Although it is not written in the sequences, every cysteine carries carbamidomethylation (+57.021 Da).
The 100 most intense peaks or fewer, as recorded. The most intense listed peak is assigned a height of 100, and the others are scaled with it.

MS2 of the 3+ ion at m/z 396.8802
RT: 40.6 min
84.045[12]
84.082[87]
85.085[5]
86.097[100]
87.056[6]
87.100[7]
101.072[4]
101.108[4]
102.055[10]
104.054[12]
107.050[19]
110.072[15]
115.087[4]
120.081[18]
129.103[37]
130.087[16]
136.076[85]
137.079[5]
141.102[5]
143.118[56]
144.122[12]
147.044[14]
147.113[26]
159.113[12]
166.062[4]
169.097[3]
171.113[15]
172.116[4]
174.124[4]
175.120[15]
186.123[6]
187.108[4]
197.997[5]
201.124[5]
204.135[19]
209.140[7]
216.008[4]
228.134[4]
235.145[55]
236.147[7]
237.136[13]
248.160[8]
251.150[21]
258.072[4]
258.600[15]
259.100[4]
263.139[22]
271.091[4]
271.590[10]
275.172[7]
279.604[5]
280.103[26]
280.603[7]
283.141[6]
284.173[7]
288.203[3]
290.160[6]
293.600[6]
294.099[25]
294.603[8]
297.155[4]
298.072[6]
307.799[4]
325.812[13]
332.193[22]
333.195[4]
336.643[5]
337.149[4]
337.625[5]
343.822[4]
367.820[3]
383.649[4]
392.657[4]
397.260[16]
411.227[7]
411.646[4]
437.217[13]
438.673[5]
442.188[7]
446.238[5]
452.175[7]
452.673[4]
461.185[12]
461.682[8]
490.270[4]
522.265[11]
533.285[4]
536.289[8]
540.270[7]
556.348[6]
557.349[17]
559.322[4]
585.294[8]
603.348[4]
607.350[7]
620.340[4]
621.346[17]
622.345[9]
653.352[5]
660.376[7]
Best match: HVAEVLEYTK - 99%
Molecular formula: C54H85N13O17
Error: +0.1 ppm
Matched intensity: 40%
Bonds covered: 7 of 9
Protein's organism: Homo sapiens
Measured neutral mass: 1187.619 Da
Assigned peaks: imm E-18 84.045 | imm K-17 84.082 | imm K-17 13C 85.085 | imm L/I 86.097 | imm L/I 13C 87.100 | imm K 101.108 | imm E 102.055 | imm H 110.072 | y1-18 129.103 | y1-17 130.087 | imm Y 136.076 | imm Y 13C 137.079 | y1 147.113 | a2 209.140 | b2 237.136 | y2 248.160 | b3-18 290.160 | y3 411.227 | b4 437.217 | y4-18 522.265 | b5 536.289 | y4 540.270 | y5 653.352

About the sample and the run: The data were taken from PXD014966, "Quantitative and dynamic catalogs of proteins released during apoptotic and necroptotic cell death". The sample comes from Homo sapiens. Peptides were produced with trypsin as the protease. Fragmentation mode: HCD.